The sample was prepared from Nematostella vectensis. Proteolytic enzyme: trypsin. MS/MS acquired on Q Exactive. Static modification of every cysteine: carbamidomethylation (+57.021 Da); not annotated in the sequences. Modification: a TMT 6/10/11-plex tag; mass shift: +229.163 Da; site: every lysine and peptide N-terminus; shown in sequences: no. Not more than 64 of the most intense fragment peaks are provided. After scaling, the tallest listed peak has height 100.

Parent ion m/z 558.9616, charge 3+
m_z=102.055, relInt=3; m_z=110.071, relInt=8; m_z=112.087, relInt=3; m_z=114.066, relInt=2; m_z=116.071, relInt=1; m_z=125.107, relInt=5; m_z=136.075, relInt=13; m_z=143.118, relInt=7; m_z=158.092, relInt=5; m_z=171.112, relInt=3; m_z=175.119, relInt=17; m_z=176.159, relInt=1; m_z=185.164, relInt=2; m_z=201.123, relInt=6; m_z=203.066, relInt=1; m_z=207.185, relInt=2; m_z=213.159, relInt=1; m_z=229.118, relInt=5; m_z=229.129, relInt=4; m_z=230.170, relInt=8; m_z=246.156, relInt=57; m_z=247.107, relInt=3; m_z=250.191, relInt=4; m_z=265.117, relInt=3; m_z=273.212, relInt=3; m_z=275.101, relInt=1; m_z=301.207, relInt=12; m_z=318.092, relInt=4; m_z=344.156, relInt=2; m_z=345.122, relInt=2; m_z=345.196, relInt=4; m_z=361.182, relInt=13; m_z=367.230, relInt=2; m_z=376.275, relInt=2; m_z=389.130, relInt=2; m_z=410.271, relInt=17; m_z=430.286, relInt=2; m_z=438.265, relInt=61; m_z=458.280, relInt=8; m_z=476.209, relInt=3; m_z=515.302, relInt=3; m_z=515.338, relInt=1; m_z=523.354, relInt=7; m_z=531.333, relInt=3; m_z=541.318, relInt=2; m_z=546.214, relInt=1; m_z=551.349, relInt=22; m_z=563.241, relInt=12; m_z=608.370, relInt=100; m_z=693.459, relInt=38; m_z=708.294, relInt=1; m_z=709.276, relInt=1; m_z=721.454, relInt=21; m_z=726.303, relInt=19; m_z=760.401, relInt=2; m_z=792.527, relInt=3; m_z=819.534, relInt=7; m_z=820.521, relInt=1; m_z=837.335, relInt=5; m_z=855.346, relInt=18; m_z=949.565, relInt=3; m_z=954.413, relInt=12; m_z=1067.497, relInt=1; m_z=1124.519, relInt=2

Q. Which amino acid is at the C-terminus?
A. Arginine (R)

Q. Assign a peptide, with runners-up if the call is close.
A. AHLGIVEYSDDAR
Est. probability: 99%

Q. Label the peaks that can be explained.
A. 175.119 [y(1)], 246.156 [y(2)], 361.182 [y(3)], 476.209 [y(4)], 563.241 [y(5)], 726.303 [y(6)], 855.346 [y(7)], 954.413 [y(8)], 1067.497 [y(9)], 1124.519 [y(10)], 301.207 [b(1)], 438.265 [b(2)], 551.349 [b(3)], 608.370 [b(4)], 721.454 [b(5)], 820.521 [b(6)], 949.565 [b(7)], 158.092 [y(1)-17], 229.129 [y(2)-17], 344.156 [y(3)-17], 546.214 [y(5)-17], 708.294 [y(6)-18], 709.276 [y(6)-17], 837.335 [y(7)-18], 273.212 [a(1)], 410.271 [a(2)], 523.354 [a(3)], 693.459 [a(5)], 792.527 [a(6)], 143.118 [internal LG-28], 171.112 [internal LG], 185.164 [internal IV-28], 201.123 [internal VE-28], 203.066 [internal SD], 213.159 [internal IV], 229.118 [internal VE], 318.092 [internal SDD], 389.130 [internal SDDA], 102.055 [immonium E], 110.071 [immonium H], 112.087 [immonium R-17], 136.075 [immonium Y], 230.170 [tag ion]

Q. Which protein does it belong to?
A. Uncharacterized protein (NEMVEDRAFT_v1g207976, A7S7G8), residues 605 to 617.

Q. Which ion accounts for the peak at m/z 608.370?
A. For m/z 608.370, the assignment is b(4): the first 4 residues (AHLG), charge 1+.

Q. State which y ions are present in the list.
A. y1, y2, y3, y4, y5, y6, y7, y8, y9 and y10.

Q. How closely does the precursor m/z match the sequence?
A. Referenced to the computed m/z of 558.9598, the error is +3.2 ppm.